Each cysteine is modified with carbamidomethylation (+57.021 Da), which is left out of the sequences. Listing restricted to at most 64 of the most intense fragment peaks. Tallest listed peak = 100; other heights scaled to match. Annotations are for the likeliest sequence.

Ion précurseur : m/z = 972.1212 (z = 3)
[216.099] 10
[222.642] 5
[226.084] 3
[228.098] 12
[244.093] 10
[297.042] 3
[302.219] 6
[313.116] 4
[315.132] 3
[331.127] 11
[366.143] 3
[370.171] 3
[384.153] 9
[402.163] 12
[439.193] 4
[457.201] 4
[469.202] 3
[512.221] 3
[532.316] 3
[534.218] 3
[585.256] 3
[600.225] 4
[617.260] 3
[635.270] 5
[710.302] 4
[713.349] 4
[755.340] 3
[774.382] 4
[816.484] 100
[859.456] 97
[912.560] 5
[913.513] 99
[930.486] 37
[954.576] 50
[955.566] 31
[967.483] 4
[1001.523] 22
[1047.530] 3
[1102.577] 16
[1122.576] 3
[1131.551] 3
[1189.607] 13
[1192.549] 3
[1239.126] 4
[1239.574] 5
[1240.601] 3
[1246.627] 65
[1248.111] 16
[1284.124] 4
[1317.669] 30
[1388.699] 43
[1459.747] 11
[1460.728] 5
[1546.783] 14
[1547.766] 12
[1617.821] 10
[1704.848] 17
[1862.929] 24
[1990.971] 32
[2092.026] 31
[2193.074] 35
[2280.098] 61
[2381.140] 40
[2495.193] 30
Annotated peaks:
| m/z | ion |
|---|---|
| 859.456 | y7 |
| 1246.627 | y12 |
| 2280.098 | y25 |
| 1388.699 | y14 |
| 2381.140 | y26 |
| 930.486 | y8 |
| 2193.074 | y24 |
| 1990.971 | y22 |
| 2092.026 | y23 |
| 1317.669 | y13 |
| 2495.193 | y27 |
| 1862.929 | y20 |
| 1001.523 | y9 |
| 1704.848 | y18 |
| 1248.111 | y27^2+ |
| 1102.577 | y10 |
| 1546.783 | y16 |
| 1189.607 | y11 |
| 402.163 | b5-H2O |
| 331.127 | b4-H2O |
| 1459.747 | y15 |
| 216.099 | NT internal |
| 244.093 | b3-H2O |
| 1617.821 | y17 |
| 1239.574 | y27-NH3^2+ |
| 635.270 | b7 |
| 713.349 | PTEEQK internal |
| 967.483 | y21^2+ |
| 532.316 | y4 |
| 1131.551 | y25-H2O^2+ |
| 534.218 | b6 |
| 585.256 | PTEEQ internal |
| 617.260 | b7-H2O |
Proposed peptide: SSSSANTSTTGASASASAAAGSTAAPTEEQKK
Posterior probability: 0.99
Formula: C114H192N36O53; Calculated mass: 2913.3435 Da; Share of listed intensity explained: 64%; Cleavages seen: 21 of 31; Observed mass: 2913.342 Da; Order taken from the database: S1-A5, S13-A14, P26-E28, E29-K32

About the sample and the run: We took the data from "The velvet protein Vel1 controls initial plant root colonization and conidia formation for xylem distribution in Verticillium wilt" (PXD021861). In terms of species, the sample is from Verticillium dahliae JR2. Sample details: strain: JR2; material: mycelium; medium: potato dextrose medium; time: 72 h growth; extract: GFP-Trap affinity pull-down. Digested with trypsin. Data acquired on Q Exactive HF. Peaks come from MaxQuant's processed lists, in which most multiply charged fragments are given as 1+.